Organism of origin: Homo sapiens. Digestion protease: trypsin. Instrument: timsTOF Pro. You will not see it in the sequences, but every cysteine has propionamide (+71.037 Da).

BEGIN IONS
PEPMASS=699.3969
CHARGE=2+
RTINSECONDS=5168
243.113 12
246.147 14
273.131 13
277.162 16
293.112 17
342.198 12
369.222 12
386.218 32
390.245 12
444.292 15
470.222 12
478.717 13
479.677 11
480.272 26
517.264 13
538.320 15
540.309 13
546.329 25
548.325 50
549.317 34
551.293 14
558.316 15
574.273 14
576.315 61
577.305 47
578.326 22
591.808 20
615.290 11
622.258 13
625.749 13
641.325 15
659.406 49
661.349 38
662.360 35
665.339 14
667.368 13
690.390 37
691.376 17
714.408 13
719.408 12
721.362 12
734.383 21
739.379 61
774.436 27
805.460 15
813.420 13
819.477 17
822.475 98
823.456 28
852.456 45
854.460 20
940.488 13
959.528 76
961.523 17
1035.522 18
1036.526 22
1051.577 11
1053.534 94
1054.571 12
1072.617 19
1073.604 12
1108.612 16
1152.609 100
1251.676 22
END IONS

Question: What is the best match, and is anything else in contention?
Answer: (-17.03)-QTLLHYISNVVK, probability 99%

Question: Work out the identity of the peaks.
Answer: b10 (1152.609) | y7 (822.475) | b9 (1053.534) | y8 (959.528) | b5 (576.315) | b6 (739.379) | y6 (659.406) | b7 (852.456) | precursor-18^2+ (690.390) | y8^2+ (480.272) | y5 (546.329) | b9-17 (1036.526) | b11 (1251.676) | y9 (1072.617) | b9-18 (1035.522) | y7-17 (805.460) | b6-18 (721.362)

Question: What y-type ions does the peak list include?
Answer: y5, y6, y7, y8 and y9.

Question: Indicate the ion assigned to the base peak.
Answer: Peak at m/z 1152.609, assigned b10: the first 10 residues (QTLLHYISNV), charge 1+.